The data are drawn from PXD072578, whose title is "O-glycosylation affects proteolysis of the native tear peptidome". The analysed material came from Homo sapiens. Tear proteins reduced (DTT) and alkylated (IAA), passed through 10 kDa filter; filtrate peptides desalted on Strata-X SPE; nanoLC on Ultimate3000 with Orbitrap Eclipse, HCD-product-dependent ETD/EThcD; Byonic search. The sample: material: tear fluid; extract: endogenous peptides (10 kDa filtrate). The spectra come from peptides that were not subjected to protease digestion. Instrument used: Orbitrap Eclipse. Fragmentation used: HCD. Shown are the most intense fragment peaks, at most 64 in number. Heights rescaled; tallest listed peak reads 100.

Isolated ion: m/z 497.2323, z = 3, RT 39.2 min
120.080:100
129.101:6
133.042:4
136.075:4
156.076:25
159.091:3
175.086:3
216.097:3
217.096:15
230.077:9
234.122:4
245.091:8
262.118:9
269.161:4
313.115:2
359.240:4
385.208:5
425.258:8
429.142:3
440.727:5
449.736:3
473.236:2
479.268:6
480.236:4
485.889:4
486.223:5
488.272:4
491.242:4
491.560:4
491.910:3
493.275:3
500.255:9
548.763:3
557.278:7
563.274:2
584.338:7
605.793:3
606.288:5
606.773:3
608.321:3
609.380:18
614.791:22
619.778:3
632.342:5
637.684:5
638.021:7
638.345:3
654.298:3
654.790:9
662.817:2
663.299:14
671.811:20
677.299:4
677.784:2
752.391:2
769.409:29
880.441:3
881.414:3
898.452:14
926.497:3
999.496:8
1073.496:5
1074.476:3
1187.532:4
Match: FNDNTEC[Carbamidomethyl]LARLH - high
Share of listed intensity explained: 71%
Cleavages seen: 10 of 11
Protein's organism: Homo sapiens
Ion assignments:
  156.08 y1
  269.16 y2
  425.26 y3
  609.38 y5
  769.41 y6
  385.21 y6^2
  898.45 y7
  449.74 y7^2
  999.50 y8
  500.26 y8^2
  557.28 y9^2
  614.79 y10^2
  671.81 y11^2
  262.12 b2
  479.27 y4-NH3
  752.39 y6-NH3
  880.44 y7-H2O
  881.41 y7-NH3
  440.73 y7-H2O^2
  491.24 y8-H2O^2
  548.76 y9-NH3^2
  605.79 y10-H2O^2
  663.30 y11-NH3^2
  245.09 b2-NH3
  234.12 a2
  491.56 parent-NH3^3
  216.10 int(NT)
  230.08 int(ND)
  120.08 imm(F)
  133.04 imm(C(cam))